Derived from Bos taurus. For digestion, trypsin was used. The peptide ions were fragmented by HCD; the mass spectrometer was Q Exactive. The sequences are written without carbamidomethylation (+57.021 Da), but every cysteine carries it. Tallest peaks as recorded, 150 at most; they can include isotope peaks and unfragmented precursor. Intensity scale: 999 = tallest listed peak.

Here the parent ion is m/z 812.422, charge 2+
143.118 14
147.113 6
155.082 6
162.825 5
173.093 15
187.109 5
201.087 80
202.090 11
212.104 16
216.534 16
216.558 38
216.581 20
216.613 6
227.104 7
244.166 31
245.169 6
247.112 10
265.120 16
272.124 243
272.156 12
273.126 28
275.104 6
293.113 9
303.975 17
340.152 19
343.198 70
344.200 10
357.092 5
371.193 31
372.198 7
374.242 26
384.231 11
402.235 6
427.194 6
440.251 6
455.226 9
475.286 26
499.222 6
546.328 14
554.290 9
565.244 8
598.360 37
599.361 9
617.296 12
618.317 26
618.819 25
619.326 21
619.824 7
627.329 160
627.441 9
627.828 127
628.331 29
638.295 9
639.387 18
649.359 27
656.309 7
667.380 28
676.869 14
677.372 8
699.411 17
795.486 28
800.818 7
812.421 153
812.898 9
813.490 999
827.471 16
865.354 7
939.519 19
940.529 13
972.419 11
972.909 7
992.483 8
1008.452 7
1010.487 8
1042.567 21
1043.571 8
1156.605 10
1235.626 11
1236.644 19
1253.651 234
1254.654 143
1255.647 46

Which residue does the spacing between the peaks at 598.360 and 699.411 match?
The observed gap, 101.051, agrees with the residue mass of threonine (T), 101.048.

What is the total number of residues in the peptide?
The peptide is 16 residues long.

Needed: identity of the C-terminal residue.
Lysine, K.

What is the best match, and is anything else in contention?
- AEAVPNSQQTPVGTPK | almost certain

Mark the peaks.
147.11 (y1) | 173.09 (a2) | 201.09 (b2) | 202.09 (b2+i) | 212.10 (internal PN) | 244.17 (y2) | 245.17 (y2+i) | 272.12 (b3) | 273.13 (b3+i) | 343.20 (a4) | 344.20 (a4+i) | 371.19 (b4) | 372.20 (b4+i) | 384.23 (y4-H2O) | 402.24 (y4) | 427.19 (internal PNSQ) | 455.23 (internal QQTP) | 598.36 (y6) | 599.36 (y6+i) | 618.32 (y12-H2O²⁺) | 618.82 (y12-H2O²⁺+i) | 619.33 (y12-H2O²⁺+2i) | 619.82 (y12-H2O²⁺+3i) | 627.33 (y12²⁺) | 627.83 (y12²⁺+i) | 628.33 (y12²⁺+2i) | 676.87 (y13²⁺) | 677.37 (y13²⁺+i) | 699.41 (y7) | 812.42 (parent²⁺) | 827.47 (y8) | 1042.57 (y10) | 1043.57 (y10+i) | 1156.61 (y11) | 1235.63 (y12-H2O) | 1236.64 (y12-NH3) | 1253.65 (y12) | 1254.65 (y12+i) | 1255.65 (y12+2i)

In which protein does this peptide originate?
Paralemmin-1 (PALM, F1N3Q4), residues 133 to 148.

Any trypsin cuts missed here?
Zero.

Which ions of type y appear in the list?
y1, y2, y4, y6, y7, y8, y10, y11, y12 and y13.